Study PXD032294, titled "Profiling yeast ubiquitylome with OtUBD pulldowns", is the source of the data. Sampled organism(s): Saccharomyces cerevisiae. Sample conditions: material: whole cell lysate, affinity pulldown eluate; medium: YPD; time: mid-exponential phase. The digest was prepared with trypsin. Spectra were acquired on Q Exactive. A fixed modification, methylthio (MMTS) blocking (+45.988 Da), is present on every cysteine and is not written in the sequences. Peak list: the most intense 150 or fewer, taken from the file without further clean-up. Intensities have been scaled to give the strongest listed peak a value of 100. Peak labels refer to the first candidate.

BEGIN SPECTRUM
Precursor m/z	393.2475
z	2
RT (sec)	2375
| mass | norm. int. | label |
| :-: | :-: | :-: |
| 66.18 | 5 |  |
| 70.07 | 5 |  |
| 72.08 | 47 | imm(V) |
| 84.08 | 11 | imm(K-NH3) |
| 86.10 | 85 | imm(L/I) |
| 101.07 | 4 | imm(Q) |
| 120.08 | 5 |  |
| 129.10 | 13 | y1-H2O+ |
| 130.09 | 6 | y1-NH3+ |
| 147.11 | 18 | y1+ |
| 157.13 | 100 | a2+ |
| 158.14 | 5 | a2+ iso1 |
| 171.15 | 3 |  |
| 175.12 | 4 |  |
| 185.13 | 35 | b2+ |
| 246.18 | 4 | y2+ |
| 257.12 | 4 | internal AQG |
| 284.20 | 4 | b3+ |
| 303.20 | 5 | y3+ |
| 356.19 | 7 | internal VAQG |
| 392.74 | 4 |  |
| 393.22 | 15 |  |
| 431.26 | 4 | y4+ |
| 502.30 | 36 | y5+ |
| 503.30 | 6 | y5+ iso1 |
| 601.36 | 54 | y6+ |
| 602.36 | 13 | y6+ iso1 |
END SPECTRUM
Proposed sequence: ALVAQGVK
Confidence: firm
Lower-ranked matches: none close
Elemental formula: C35H64N10O10; Calculated mass: 784.4807 Da; Precursor mass error: -0.3 ppm; Backbone bonds with an ion: 6 of 7; Protein: NADP-specific glutamate dehydrogenase 1 (GDH1, P07262); Protein's organism: Saccharomyces cerevisiae; Observed mass: 784.480 Da; Residues the ladder does not order: A1-L2